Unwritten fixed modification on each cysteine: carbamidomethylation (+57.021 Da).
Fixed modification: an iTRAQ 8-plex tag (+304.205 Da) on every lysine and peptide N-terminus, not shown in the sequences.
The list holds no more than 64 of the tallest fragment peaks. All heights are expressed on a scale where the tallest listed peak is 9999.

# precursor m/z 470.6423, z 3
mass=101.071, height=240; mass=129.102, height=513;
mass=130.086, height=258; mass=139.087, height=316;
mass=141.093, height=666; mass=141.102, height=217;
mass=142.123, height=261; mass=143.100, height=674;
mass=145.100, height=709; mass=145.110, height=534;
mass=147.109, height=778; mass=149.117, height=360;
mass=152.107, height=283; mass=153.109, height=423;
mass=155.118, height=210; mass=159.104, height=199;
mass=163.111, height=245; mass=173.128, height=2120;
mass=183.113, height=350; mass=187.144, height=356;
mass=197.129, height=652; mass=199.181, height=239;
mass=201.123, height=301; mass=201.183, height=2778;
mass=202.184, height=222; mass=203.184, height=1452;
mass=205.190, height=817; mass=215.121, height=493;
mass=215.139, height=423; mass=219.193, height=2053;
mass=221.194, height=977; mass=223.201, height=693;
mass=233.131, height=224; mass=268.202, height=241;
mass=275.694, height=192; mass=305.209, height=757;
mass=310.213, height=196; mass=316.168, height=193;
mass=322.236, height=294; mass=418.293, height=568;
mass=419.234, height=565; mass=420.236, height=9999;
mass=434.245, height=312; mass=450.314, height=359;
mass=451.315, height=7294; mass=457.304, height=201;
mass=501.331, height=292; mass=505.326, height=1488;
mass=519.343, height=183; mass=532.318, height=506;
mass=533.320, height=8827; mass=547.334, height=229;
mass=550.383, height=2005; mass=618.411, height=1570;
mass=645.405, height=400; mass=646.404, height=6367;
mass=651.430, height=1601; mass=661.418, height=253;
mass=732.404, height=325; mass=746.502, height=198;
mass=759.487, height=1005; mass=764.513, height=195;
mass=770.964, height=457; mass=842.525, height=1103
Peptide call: DLLLTVK
How sure: 98%
Close rivals: none in contention
PTMs: only the fixed ones
Chemical formula: C51[13C]14H116N14[15N]2O17
Theoretical neutral mass: 1408.9115 Da
Matched intensity: 68%
Bond coverage: 6 of 6
Peak assignments: 173.13 [TV-CO internal]; 183.11 [TV-H2O internal]; 187.14 [LT-CO internal]; 197.13 [LT-H2O internal]; 201.12 [TV internal]; 215.14 [LT internal]; 275.69 [y2^2]; 305.21 [whole tag]; 420.24 [b1]; 451.32 [y1]; 505.33 [a2]; 533.32 [b2]; 550.38 [y2]; 618.41 [a3]; 646.40 [b3]; 651.43 [y3]; 746.50 [y4-H2O]; 759.49 [b4]; 764.51 [y4]; 842.53 [b5-H2O]

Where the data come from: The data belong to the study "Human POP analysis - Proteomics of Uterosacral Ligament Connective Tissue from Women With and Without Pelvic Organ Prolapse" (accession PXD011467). The sample under study is from Homo sapiens. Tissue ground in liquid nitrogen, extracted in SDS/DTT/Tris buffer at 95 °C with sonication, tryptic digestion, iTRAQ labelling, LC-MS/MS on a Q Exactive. Sample details: material: uterosacral ligament connective tissue. Enzymatic digestion was performed using trypsin. The instrument used was Q Exactive.